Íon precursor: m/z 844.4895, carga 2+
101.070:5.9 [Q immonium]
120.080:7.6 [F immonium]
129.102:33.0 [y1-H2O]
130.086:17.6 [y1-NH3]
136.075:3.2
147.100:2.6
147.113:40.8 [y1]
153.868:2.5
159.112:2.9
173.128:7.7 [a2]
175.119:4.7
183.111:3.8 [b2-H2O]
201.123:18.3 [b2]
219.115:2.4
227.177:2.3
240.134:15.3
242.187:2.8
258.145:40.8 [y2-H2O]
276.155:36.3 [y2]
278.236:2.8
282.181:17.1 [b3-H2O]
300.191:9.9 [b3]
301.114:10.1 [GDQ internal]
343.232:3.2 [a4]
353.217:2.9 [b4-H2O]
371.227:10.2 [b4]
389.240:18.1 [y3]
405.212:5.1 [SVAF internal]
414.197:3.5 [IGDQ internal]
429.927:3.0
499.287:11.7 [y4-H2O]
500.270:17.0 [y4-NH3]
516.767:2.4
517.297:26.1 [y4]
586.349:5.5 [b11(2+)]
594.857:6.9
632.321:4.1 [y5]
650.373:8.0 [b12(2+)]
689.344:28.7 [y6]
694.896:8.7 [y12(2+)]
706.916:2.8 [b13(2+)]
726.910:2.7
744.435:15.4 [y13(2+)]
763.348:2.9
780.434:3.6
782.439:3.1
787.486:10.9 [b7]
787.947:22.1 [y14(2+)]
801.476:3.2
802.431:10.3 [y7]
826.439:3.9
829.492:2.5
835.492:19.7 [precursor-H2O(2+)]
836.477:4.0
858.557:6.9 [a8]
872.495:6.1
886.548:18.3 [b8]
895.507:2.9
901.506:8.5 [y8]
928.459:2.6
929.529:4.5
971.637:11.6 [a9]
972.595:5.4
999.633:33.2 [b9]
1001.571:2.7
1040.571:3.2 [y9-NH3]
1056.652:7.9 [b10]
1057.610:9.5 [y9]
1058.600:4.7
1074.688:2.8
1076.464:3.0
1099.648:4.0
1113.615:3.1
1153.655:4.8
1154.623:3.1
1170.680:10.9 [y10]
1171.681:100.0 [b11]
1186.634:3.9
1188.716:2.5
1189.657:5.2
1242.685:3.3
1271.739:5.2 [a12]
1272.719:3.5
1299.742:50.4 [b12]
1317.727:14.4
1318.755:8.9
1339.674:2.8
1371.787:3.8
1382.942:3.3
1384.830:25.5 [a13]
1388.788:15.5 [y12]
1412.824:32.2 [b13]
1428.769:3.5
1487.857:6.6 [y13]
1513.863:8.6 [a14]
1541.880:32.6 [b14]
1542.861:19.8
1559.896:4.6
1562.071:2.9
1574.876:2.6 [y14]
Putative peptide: ISVAFLRVIGDQLEK, 99%
Elemental formula: C77H130N20O22
Explained intensity: 80%
Order not shown by the fragments: none

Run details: Sample details: run type: standard. These are HCD spectra. The peptides are synthetic standards.